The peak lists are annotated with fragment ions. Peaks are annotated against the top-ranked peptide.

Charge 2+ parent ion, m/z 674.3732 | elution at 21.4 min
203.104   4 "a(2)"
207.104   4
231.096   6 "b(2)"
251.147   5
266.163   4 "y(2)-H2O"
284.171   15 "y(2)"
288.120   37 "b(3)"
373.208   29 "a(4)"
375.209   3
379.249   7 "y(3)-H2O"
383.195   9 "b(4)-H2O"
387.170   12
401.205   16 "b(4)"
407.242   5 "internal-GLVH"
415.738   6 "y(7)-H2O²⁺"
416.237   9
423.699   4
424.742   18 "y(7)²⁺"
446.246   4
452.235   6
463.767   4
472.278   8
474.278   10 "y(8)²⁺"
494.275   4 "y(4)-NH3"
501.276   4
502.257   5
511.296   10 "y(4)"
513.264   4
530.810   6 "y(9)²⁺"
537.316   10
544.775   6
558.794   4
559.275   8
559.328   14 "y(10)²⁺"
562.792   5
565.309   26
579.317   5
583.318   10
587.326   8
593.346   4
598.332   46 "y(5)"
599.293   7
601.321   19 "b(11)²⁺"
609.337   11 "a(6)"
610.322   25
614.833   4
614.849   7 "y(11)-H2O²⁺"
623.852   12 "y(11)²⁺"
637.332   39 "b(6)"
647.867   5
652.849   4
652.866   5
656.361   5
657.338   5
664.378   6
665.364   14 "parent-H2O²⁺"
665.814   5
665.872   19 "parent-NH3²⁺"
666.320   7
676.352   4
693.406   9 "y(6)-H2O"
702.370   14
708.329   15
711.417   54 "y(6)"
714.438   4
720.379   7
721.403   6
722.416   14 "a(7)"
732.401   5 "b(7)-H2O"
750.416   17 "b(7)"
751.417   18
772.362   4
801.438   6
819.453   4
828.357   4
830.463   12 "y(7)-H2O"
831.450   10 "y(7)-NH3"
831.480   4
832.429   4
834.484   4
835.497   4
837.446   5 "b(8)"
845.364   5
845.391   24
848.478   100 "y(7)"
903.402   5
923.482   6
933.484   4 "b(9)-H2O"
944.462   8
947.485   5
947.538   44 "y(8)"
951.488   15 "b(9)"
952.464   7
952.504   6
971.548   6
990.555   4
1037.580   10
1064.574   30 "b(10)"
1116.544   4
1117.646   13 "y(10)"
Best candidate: TEGLVHISNIHK (prob. 99%)
Precursor error: +0.9 ppm
Bond coverage: 11 of 11

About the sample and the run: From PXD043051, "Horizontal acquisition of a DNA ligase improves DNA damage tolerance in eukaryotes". The sample is from Adineta vaga. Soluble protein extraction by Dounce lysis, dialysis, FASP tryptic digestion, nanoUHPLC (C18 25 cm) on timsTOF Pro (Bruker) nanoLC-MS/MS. Sample details: material: whole animal soluble protein extract. The protein sample was treated with trypsin for digestion. These spectra were measured on timsTOF Pro.